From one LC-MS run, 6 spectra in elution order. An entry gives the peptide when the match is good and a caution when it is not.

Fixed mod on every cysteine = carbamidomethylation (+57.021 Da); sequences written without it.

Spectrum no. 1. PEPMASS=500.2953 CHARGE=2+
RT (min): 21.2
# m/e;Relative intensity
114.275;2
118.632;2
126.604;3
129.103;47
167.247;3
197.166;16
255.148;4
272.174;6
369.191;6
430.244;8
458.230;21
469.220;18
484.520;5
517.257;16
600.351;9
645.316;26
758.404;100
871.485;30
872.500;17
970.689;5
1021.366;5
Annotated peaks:
  272.174 y2
  517.257 y4
  645.316 y5
  758.404 y6
  871.485 y7
  255.148 y2-NH3
  369.191 y3-NH3
ID: KILQMNPR - 0.99
Calculated monoisotopic mass: 998.5695 Da
Neutral mass: 998.576 Da

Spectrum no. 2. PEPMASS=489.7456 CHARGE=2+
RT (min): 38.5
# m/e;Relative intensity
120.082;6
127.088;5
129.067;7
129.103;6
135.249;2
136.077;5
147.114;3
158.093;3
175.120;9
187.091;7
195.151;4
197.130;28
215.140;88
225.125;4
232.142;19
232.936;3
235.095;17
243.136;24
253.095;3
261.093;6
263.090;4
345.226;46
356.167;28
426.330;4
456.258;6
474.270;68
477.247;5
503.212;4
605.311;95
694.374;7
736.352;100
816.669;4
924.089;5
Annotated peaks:
  175.120 y1
  232.142 y2
  345.226 y3
  474.270 y4
  605.311 y5
  736.352 y6
  243.136 b2
  158.093 y1-NH3
  456.258 y4-H2O
  225.125 b2-H2O
  356.167 b3-H2O
  215.140 a2
  235.095 internal MM-CO
  261.093 internal ME
  263.090 internal MM
ID: EIMMELGR - 0.99
Calculated monoisotopic mass: 977.4674 Da
Neutral mass: 977.477 Da

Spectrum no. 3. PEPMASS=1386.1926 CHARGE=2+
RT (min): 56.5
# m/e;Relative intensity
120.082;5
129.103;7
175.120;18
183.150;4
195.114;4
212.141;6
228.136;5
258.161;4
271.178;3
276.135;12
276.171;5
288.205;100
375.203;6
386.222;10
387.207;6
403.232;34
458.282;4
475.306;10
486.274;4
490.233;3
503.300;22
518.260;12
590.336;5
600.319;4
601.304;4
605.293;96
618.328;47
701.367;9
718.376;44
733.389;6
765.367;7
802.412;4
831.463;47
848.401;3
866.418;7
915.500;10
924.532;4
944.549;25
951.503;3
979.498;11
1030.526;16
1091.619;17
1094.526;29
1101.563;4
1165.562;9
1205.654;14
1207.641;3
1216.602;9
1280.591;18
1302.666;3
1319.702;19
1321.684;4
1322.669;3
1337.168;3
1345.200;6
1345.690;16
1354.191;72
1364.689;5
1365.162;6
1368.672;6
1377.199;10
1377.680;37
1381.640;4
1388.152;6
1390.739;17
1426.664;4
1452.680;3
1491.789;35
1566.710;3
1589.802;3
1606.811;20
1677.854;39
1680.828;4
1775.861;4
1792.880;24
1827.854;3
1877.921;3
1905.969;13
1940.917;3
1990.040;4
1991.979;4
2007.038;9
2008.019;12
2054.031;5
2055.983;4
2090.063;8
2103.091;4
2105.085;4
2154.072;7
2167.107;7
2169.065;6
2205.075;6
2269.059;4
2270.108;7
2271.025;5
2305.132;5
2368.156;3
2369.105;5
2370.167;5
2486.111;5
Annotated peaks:
  175.120 y1
  288.205 y2
  403.232 y3
  518.260 y4
  605.293 y5
  718.376 y6
  831.463 y7
  944.549 y8
  1091.619 y9
  1205.654 y10
  1319.702 y11
  1390.739 y12
  1491.789 y13
  1606.811 y14
  1677.854 y15
  1792.880 y16
  1905.969 y17
  2368.156 y21
  276.171 b2
  503.300 b4
  618.328 b5
  765.367 b6
  866.418 b7
  979.498 b8
  1094.526 b9
  1165.562 b10
  1280.591 b11
  1381.640 b12
  1452.680 b13
  1566.710 b14
  1940.917 b17
  271.178 y2-NH3
  1302.666 y11-NH3
  1589.802 y14-NH3
  1775.861 y16-NH3
  2090.063 y19-CH4SO
  2205.075 y20-CH4SO
  258.161 b2-H2O
  386.222 b3-H2O
  387.207 b3-NH3
  486.274 b4-NH3
  600.319 b5-H2O
  601.304 b5-NH3
  701.367 b6-CH4SO
  802.412 b7-CH4SO
  848.401 b7-H2O
  915.500 b8-CH4SO
  1030.526 b9-CH4SO
  1101.563 b10-CH4SO
  2103.091 b19-CH4SO
  475.306 a4
  590.336 a5
  951.503 a8
  1354.191 precursor-CH4SO^2
  1377.680 precursor-NH3^2
  228.136 internal QV
  276.135 internal FQ
  375.203 internal FQV
  490.233 internal FQVD
  120.082 F immonium
ID: KFQVDM(+15.99)TLDADTANNFLLISDDLR - 0.99
Calculated monoisotopic mass: 2770.3484 Da
Neutral mass: 2770.371 Da

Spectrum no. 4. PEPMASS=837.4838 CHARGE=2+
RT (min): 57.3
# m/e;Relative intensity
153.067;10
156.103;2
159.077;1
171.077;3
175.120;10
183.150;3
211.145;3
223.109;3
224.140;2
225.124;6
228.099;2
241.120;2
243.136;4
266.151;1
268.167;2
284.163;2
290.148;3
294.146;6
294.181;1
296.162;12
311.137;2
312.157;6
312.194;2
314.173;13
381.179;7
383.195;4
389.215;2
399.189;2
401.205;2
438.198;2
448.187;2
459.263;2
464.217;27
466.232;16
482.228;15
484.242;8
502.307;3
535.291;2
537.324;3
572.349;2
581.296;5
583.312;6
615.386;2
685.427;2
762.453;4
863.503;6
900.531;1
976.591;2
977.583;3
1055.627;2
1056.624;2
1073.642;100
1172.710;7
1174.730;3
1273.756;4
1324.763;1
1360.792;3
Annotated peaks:
  175.120 y1
  290.148 y2
  389.215 y3
  615.386 y5
  762.453 y6
  863.503 y7
  976.591 y8
  1073.642 y9
  537.324 y9^2
  1172.710 y10
  1273.756 y11
  1360.792 y12
  156.103 b1
  243.136 b2
  314.173 b3
  401.205 b4
  1055.627 y9-H2O
  1056.624 y9-NH3
  225.124 b2-H2O
  296.162 b3-H2O
  383.195 b4-H2O
  484.242 b5-H2O
  583.312 b6-H2O
  159.077 internal SA
  183.150 internal PL-CO
  211.145 internal PL
  294.181 internal PLT-H2O
  312.194 internal PLT
  459.263 internal PLTF
  572.349 internal PLTFL
  685.427 internal PLTFLL
ID: (+42.01)-LSASTVPLTFLLVDR - 0.99
Calculated monoisotopic mass: 1672.9400 Da
Neutral mass: 1672.953 Da

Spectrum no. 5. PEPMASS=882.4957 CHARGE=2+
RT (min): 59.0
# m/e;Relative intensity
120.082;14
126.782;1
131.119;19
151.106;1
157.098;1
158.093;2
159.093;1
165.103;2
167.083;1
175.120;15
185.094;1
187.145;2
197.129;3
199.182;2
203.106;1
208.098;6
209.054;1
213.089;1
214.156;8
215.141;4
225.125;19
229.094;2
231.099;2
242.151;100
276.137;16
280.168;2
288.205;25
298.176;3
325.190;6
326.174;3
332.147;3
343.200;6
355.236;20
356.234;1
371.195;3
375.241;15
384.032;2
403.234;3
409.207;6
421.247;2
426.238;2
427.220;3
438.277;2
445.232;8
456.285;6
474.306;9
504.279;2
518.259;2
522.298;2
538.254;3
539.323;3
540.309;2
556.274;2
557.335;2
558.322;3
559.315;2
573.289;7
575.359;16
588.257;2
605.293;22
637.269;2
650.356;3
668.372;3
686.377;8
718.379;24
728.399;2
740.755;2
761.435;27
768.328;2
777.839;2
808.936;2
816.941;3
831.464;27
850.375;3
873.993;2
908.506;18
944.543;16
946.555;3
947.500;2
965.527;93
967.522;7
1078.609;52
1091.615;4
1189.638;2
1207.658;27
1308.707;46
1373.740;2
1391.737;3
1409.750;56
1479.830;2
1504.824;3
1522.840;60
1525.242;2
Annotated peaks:
  175.120 y1
  288.205 y2
  375.241 y3
  474.306 y4
  575.359 y5
  761.435 y6
  908.506 y7
  965.527 y8
  1078.609 y9
  1207.658 y10
  1308.707 y11
  1409.750 y12
  1522.840 y13
  242.151 b2
  355.236 b3
  456.285 b4
  557.335 b5
  686.377 b6
  1189.638 b10
  158.093 y1-NH3
  558.322 y5-NH3
  1391.737 y12-H2O
  1504.824 y13-H2O
  816.941 y14-H2O^2
  225.125 b2-NH3
  438.277 b4-H2O
  539.323 b5-H2O
  540.309 b5-NH3
  668.372 b6-H2O
  214.156 a2
  185.094 internal TT-H2O
  187.145 internal LT-CO
  197.129 internal LT-H2O
  203.106 internal TT
  213.089 internal TE-H2O
  215.141 internal LT
  231.099 internal TE
  325.190 internal QLT-H2O
  332.147 internal TTE
  343.200 internal QLT
  445.232 internal LTTE
  120.082 F immonium
  159.093 W immonium
ID: IQLTTELGFWTVSLR - 0.99
Calculated monoisotopic mass: 1762.9618 Da
Neutral mass: 1762.977 Da

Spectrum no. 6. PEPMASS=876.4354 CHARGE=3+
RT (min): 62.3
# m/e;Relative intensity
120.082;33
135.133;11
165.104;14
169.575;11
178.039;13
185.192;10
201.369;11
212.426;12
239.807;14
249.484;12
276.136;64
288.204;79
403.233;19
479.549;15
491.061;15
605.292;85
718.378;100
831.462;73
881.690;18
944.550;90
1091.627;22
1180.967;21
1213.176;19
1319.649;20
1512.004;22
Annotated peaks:
  288.204 y2
  403.233 y3
  605.292 y5
  718.378 y6
  831.462 y7
  944.550 y8
  1091.627 y9
  276.136 b2
  120.082 F immonium
ID: FQVDMTLDADTANNFLLISDDLR - 0.50; or FQVDMTLDAN(+0.98)TANNFLLISDDLR - 0.15; or FQVDMTLDANTANN(+0.98)FLLISDDLR - 0.10; or FQVDMTLDANTAN(+0.98)NFLLISDDLR - 0.10
Neutral mass: 2626.284 Da

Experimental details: Derived from Homo sapiens. For digestion, trypsin was used. Fragment ions were generated by HCD.